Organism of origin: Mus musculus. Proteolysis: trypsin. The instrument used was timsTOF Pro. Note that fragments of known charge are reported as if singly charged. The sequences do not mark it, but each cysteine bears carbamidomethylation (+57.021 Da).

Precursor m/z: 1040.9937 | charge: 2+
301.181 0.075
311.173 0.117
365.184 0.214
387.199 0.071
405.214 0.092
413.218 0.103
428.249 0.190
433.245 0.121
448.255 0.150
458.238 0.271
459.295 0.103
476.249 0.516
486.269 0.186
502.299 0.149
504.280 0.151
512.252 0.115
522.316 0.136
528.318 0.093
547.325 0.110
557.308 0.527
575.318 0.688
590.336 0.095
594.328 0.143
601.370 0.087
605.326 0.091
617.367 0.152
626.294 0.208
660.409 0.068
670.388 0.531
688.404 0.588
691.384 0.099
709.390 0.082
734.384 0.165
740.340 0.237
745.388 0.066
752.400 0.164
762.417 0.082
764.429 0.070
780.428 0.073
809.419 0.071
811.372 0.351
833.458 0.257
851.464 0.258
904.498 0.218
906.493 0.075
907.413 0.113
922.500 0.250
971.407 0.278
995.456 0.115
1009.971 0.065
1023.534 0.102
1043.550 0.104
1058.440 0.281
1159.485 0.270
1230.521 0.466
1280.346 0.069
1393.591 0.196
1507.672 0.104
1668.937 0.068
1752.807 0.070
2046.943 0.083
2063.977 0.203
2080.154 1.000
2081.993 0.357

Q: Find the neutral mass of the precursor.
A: 2079.973 Da, found by subtracting 1.00728 from the m/z and multiplying the difference by 2.

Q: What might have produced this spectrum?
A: AASVFVLYATSCANNFAM[Oxidation]K, very high

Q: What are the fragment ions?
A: 311.173 = b4-H2O | 365.184 = y3 | 405.214 = int ASVF | 433.245 = int SVFV | 448.255 = a5 | 458.238 = b5-H2O | 459.295 = int VFVL | 476.249 = b5 | 512.252 = y4 | 547.325 = a6 | 557.308 = b6-H2O | 575.318 = b6 | 626.294 = y5 | 660.409 = a7 | 670.388 = b7-H2O | 688.404 = b7 | 740.340 = y6 | 811.372 = y7 | 833.458 = b8-H2O | 851.464 = b8 | 904.498 = b9-H2O | 907.413 = y8-CH4SO | 922.500 = b9 | 971.407 = y8 | 1058.440 = y9 | 1159.485 = y10 | 1230.521 = y11 | 1393.591 = y12 | 1752.807 = y15

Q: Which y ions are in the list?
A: y3, y4, y5, y6, y7, y8, y9, y10, y11, y12 and y15.

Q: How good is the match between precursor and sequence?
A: A theoretical m/z of 1040.9952 puts the error at -1.4 ppm.